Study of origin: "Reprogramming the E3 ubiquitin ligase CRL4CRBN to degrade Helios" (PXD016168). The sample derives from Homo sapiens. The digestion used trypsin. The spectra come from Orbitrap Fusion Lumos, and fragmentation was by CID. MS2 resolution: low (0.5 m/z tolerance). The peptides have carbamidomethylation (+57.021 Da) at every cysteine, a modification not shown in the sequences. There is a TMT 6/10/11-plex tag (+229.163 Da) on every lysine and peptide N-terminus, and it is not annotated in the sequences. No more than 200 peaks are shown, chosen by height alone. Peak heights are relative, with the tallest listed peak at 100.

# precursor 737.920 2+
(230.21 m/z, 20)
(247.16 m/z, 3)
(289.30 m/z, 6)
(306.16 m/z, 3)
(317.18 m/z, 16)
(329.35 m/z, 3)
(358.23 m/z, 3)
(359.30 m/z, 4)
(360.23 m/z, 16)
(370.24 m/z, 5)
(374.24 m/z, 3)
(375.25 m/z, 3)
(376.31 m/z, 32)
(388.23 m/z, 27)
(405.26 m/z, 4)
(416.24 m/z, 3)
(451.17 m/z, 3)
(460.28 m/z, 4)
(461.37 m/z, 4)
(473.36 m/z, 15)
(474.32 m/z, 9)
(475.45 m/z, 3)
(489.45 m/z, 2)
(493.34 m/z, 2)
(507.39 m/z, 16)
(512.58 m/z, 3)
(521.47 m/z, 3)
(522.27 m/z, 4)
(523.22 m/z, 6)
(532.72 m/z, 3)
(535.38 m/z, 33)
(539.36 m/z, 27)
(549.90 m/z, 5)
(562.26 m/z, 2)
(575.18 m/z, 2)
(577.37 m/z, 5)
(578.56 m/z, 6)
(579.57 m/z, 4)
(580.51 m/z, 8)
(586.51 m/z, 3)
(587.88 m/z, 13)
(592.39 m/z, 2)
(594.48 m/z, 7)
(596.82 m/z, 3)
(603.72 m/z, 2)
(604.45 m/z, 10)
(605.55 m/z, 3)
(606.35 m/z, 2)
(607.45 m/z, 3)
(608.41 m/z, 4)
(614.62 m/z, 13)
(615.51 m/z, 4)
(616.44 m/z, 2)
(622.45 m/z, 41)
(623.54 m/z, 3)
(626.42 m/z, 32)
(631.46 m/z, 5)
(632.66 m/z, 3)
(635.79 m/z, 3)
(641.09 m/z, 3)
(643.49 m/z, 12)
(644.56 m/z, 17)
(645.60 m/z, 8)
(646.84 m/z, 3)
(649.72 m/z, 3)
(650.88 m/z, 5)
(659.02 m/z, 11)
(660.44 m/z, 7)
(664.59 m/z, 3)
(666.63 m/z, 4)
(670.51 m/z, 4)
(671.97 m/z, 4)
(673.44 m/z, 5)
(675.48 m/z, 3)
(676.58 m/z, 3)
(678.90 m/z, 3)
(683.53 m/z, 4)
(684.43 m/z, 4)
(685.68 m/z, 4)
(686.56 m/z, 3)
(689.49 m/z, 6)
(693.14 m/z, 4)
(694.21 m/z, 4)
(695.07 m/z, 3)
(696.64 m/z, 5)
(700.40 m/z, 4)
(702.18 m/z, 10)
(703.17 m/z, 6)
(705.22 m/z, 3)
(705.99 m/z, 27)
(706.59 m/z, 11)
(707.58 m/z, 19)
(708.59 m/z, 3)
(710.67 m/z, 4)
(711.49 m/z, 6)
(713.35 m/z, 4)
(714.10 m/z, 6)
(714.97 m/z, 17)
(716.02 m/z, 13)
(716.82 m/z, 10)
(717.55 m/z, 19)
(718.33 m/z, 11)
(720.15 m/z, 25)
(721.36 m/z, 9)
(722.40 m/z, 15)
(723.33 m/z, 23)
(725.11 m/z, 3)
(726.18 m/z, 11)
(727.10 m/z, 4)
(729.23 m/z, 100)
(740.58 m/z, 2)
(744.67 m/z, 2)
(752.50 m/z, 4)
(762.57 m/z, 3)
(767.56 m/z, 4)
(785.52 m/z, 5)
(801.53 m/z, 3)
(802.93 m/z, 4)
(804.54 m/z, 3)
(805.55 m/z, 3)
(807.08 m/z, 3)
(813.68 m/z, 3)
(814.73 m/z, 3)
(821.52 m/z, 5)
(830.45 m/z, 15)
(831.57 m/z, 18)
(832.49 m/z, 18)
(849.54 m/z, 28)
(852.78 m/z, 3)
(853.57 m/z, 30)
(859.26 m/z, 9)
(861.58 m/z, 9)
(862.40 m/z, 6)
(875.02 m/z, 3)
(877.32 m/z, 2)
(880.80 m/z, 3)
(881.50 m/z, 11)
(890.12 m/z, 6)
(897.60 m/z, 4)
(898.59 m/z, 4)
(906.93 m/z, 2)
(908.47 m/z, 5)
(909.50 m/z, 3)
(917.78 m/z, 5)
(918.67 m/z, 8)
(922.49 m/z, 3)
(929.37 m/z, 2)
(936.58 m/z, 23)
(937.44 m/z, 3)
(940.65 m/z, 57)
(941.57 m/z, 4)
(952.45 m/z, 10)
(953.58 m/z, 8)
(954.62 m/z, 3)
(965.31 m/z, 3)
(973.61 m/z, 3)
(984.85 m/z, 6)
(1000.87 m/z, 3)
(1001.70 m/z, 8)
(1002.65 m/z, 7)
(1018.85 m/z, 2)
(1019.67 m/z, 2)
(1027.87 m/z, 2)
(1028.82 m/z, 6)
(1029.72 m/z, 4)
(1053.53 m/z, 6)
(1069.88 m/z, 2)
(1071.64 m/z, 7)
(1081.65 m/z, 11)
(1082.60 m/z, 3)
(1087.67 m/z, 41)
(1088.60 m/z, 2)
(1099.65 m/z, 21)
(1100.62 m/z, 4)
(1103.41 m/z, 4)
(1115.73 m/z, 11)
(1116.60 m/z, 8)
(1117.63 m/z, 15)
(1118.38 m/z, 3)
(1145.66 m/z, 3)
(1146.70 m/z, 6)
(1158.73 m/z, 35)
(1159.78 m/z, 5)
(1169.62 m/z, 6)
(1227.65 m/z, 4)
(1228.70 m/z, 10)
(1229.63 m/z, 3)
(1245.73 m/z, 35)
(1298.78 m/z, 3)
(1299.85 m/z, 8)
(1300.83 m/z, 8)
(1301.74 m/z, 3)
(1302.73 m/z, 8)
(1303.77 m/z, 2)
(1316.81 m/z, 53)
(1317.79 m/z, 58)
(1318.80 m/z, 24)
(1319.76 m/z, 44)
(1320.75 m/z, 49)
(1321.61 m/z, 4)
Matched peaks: y1+ 376.31 | y2+ 539.36 | y3+ 626.42 | y4+ 740.58 | y5+ 853.57 | y6+ 940.65 | y7+ 1087.67 | y8+ 1158.73 | b1+ 317.18 | b2+ 388.23 | b3+ 535.38 | b4+ 622.45 | b6+ 849.54 | b7+ 936.58 | b8+ 1099.65 | y3-H2O+ 608.41 | b4-H2O+ 604.45 | b5-H2O+ 717.55 | b6-H2O+ 831.57 | b8-H2O+ 1081.65 | a1+ 289.30 | a2+ 360.23 | a3+ 507.39 | precursor-H2O++ 729.23 | b4-H2O+ isotope 605.55 | b4+ isotope 623.54 | b7+ isotope 937.44 | y6+ isotope 941.57 | y7+ isotope 1088.60 | b8+ isotope 1100.62 | y8+ isotope 1159.78
Best candidate: SAFSLNSYK
ID confidence: near certain
Modifications: only the fixed ones
Calculated mass: 1473.8233 Da
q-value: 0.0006
Protein: Fucose-1-phosphate guanylyltransferase (FPGT, O14772)
Taxon: Homo sapiens
Measured neutral mass: 1473.825 Da